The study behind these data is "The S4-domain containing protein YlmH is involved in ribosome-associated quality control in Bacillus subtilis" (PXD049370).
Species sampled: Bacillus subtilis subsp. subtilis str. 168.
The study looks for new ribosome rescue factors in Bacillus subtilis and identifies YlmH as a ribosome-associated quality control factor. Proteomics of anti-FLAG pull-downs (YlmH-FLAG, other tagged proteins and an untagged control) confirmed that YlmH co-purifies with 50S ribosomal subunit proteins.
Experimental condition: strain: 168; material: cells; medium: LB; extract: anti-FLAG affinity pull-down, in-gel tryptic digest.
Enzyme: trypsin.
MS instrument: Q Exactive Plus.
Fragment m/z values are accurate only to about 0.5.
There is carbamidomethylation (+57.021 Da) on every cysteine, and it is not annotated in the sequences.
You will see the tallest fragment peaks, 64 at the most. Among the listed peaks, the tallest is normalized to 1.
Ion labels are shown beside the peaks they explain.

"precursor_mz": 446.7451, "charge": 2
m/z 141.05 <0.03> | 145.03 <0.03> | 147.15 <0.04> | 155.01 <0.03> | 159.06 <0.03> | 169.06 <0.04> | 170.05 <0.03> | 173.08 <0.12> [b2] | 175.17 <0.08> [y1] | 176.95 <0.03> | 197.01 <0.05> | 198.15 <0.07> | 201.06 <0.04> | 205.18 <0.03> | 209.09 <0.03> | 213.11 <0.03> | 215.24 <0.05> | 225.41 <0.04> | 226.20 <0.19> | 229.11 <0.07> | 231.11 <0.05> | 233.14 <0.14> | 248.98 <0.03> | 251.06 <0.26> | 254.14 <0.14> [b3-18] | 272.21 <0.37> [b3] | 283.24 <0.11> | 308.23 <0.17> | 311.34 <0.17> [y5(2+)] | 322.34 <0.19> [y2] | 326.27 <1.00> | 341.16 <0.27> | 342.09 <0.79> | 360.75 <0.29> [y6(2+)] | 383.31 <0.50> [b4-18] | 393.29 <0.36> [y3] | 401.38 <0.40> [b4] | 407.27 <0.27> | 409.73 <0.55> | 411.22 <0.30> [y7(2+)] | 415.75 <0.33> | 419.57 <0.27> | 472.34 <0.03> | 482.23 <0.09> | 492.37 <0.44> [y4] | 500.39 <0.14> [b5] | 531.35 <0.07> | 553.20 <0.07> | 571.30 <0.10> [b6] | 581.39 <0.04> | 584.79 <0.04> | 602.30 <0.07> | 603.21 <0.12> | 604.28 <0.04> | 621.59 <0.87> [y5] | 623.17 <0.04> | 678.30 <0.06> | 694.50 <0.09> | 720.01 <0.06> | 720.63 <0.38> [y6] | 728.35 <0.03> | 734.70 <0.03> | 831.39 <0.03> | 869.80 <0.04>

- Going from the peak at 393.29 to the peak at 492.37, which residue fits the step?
  A difference of 99.08 is observed; it matches valine (V), residue mass 99.07.

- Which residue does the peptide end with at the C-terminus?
  R (arginine).

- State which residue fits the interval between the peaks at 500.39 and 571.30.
  The interval measures 70.91 and matches alanine (A), residue mass 71.04.

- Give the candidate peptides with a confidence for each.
  #1 ATVEVAFR: 0.90

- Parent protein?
  Large ribosomal subunit protein uL1 (rplA, Q06797), residues 40 to 47.